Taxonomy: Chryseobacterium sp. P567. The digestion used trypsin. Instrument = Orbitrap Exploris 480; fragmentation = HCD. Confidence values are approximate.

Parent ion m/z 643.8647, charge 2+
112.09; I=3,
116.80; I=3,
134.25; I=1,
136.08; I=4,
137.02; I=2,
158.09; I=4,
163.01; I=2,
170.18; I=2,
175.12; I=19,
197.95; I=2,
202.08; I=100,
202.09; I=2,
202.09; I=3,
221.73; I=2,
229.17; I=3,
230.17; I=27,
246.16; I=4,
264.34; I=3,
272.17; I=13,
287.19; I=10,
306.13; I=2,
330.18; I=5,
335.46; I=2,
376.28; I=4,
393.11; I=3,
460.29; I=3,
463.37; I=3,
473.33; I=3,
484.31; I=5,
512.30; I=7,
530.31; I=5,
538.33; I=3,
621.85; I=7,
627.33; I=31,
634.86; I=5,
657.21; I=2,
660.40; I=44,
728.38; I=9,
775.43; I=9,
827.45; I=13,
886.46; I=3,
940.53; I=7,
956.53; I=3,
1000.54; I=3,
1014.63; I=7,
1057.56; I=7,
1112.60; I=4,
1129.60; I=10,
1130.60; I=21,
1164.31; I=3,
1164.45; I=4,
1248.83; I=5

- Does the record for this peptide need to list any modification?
  Yes. What should be reported: a TMT 6/10/11-plex tag on the N-terminus and deamidation on N4.

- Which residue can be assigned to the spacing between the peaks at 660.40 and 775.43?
  Measured gap 115.03 versus residue mass 115.03: a match to asparagine (N) with deamidation.

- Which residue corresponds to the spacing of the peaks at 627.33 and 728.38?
  The separation is 101.05, consistent with threonine (T) at residue mass 101.05.

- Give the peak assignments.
  - y6, 660.40
- b4, 627.33
- whole tag, 230.17
- y1, 175.12
- b6, 827.45
- b1, 287.19
- b5, 728.38
- y7, 775.43
- b3, 512.30
- b7, 940.53
- a3, 484.31
- y3-NH3, 330.18
- p-H2O(2+), 634.86
- y2, 246.16
- y1-NH3, 158.09
- immonium R-NH3, 112.09
- y4, 460.29
- y8-NH3, 886.46
- y9, 1000.54

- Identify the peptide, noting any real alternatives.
  1. [TMT6plex]-GPQN[Deamidated]TVITAR | 99%

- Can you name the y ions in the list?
  y1, y2, y4, y6, y7 and y9.